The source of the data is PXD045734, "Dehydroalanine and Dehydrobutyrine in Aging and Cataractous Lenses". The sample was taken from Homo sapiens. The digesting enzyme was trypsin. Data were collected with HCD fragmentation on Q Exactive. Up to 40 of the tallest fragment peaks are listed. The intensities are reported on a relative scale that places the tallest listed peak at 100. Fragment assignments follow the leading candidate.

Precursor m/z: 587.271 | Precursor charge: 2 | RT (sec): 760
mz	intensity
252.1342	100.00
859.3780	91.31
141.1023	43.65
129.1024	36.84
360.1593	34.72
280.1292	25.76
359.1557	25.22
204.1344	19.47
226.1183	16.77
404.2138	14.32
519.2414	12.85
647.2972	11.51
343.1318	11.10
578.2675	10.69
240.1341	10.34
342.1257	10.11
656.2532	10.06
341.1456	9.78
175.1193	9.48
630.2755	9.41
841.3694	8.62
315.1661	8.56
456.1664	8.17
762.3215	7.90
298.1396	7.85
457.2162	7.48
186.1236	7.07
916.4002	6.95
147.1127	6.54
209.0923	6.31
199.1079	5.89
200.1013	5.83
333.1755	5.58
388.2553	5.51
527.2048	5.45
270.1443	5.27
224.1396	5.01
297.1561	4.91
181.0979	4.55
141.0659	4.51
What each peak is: y8+ = 859.3780, y1-H2O+ = 129.1024, y2+ = 204.1344, y4+ = 404.2138, y5+ = 519.2414, y6+ = 647.2972, parent-H2O++ = 578.2675, int(PDQDAE) = 656.2532, int(PDQ) = 341.1456, y6-NH3+ = 630.2755, b7+ = 841.3694, b2+ = 315.1661, y7+ = 762.3215, b2-NH3+ = 298.1396, y2-H2O+ = 186.1236, y1+ = 147.1127, y3+ = 333.1755, b2-H2O+ = 297.1561
Candidate: [+57.0215]-EKPDQDAEGK
Assignment confidence: tentative
Could also be: EK[+57.0215]PDQDAEGK (speculative); E[+57.0215]KPDQDAEGK (speculative)
Measured neutral mass: 1172.527 Da